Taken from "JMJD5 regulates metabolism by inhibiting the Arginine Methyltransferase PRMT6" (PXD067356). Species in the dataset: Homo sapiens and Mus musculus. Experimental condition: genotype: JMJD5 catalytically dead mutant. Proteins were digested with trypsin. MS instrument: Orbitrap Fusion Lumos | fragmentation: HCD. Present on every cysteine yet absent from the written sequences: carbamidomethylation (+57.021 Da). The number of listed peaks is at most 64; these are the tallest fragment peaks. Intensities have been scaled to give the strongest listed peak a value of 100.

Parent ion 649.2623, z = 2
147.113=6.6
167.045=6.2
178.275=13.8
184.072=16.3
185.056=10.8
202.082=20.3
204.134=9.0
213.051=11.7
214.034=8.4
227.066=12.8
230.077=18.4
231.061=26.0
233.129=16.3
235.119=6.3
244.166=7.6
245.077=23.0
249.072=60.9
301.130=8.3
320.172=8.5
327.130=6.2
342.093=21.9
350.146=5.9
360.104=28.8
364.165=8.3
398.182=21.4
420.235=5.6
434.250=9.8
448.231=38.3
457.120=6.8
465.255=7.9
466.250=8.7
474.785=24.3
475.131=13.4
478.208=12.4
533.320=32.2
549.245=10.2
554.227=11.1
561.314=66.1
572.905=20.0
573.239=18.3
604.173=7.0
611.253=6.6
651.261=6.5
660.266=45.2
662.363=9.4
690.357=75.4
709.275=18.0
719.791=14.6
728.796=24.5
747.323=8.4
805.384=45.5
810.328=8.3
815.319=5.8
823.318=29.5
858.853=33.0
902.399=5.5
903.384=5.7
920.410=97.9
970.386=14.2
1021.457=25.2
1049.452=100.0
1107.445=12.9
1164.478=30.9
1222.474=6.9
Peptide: RYQIEDDEDD
Estimated confidence: 0.99
Modifications: none | Molecular formula: C52H76N14O25 | Matched intensity: 54% | Bond coverage: 8 of 9 | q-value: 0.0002 | Observed mass: 1296.510 Da
Peak identities: 1049.452 [b8] | 920.410 [b7] | 690.357 [b5] | 561.314 [b4] | 249.072 [y2] | 805.384 [b6] | 448.231 [b3] | 533.320 [a4] | 1164.478 [b9] | 360.104 [y3-H2O] | 231.061 [y2-H2O] | 1021.457 [a8] | 245.077 [internal ED] | 475.131 [y4-H2O] | 227.066 [internal ED-H2O] | 662.363 [a5] | 320.172 [b2] | 903.384 [b7-NH3] | 420.235 [a3] | 902.399 [b7-H2O]
Looks chimeric with: NDPYHPDHFNCANCGK [z=3] - 147.113 [y1] | 204.134 [y2] | 230.077 [b2] | 327.130 [b3] | 364.165 [y3] | 478.208 [y4] | 549.245 [y5] | 709.275 [y6] | 823.318 [y7] | 970.386 [y8] | 1107.445 [y9] | 1222.474 [y10]